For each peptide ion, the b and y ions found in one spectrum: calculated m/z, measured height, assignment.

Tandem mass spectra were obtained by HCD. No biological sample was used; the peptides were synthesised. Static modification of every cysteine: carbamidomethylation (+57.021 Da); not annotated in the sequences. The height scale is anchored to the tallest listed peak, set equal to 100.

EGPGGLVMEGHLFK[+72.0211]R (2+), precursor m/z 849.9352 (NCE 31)
175.119 100 y(1)+
187.071 16 b(2)+
284.124 64 b(3)+
341.146 2 b(4)+
375.235 11 y(2)+
398.167 10 b(5)+
522.303 25 y(3)+
545.279 2 y(8)++
594.813 5 y(9)++
610.320 10 b(7)+
635.388 6 y(4)+
662.821 5 b(13)++
708.377 4 y(12)++
741.360 6 b(8)+
756.903 9 y(13)++
772.446 25 y(5)+
785.414 19 y(14)++
829.468 44 y(6)+
958.510 26 y(7)+
1064.483 8 b(11)+
1089.551 64 y(8)+
1188.619 23 y(9)+
1301.703 3 y(10)+
1415.746 3 y(12)+

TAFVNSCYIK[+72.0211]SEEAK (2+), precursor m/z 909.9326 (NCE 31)
147.113 17 y(1)+
173.092 75 b(2)+
218.150 12 y(2)+
320.160 100 b(3)+
347.193 12 y(3)+
419.229 10 b(4)+
476.235 25 y(4)+
520.269 3 y(8)++
533.272 2 b(5)+
563.267 54 y(5)+
620.304 1 b(6)+
628.803 3 b(10)++
763.383 59 y(6)+
836.880 2 b(14)++
876.467 30 y(7)+
1039.531 20 y(8)+
1256.598 17 b(10)+
1286.593 1 y(10)+
1343.630 29 b(11)+

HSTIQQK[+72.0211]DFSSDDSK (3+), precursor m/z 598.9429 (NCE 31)
147.113 36 y(1)+
225.098 22 b(2)+
234.145 54 y(2)+
284.148 18 b(5)++
326.146 28 b(3)+
349.172 26 y(3)+
393.169 7 y(7)++
439.230 51 b(4)+
448.235 31 b(7)++
464.199 23 y(4)+
505.749 6 b(8)++
550.741 7 y(9)++
551.231 61 y(5)+
567.289 51 b(5)+
614.770 2 y(10)++
638.263 71 y(6)+
695.347 72 b(6)+
735.341 6 y(12)++
785.331 88 y(7)+
824.858 1 b(14)++
895.463 22 b(7)+
900.358 100 y(8)+
1010.490 12 b(8)+
1100.474 25 y(9)+
1228.533 2 y(10)+

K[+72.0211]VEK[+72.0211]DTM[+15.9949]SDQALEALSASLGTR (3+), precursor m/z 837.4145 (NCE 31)
175.119 85 y(1)+
276.167 9 y(2)+
300.192 25 b(2)+
315.179 11 b(4)++
333.188 36 y(3)+
429.234 30 b(3)+
446.272 13 y(4)+
496.734 6 b(7)++
533.304 13 y(5)+
604.341 22 y(6)+
661.793 13 b(10)++
691.373 87 y(7)+
697.311 100 b(11)++
804.457 55 y(8)+
833.409 2 y(16)++
845.425 9 b(6)+
875.495 36 y(9)+
883.933 25 y(17)++
910.435 11 b(15)++
989.470 2 b(17)++
992.461 10 b(7)+
1004.537 46 y(10)+
1032.986 2 b(18)++
1041.505 3 y(19)++
1117.621 33 y(11)+
1155.560 1 y(21)++
1188.658 5 y(12)+
1316.717 4 y(13)+
1393.615 4 b(11)+
1431.744 2 y(14)+
1635.742 2 b(13)+

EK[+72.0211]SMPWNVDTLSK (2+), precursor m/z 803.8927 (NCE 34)
147.113 5 y(1)+
234.145 12 y(2)+
330.166 22 b(2)+
347.229 5 y(3)+
417.198 35 b(3)+
448.277 14 y(4)+
530.277 15 y(9)++
548.238 1 b(4)+
563.304 18 y(5)+
595.797 2 y(10)++
662.372 10 y(6)+
776.415 19 y(7)+
962.494 15 y(8)+
1044.482 2 b(8)+
1059.547 100 y(9)+
1190.587 11 y(10)+
1277.620 25 y(11)+

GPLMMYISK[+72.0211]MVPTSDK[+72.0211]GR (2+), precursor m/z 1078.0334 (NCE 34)
155.081 19 b(2)+
175.119 18 y(1)+
232.140 7 y(2)+
268.166 30 b(3)+
399.206 10 b(4)+
432.257 52 y(3)+
530.247 9 b(5)+
547.275 6 b(9)++
547.283 6 y(4)+
634.315 7 y(5)+
693.310 7 b(6)+
735.363 5 y(6)+
832.416 100 y(7)+
931.484 26 y(8)+
1062.525 38 y(9)+
1262.641 27 y(10)+
1349.673 85 y(11)+
1462.757 35 y(12)+
1625.820 30 y(13)+
1756.861 12 y(14)+
1887.901 4 y(15)+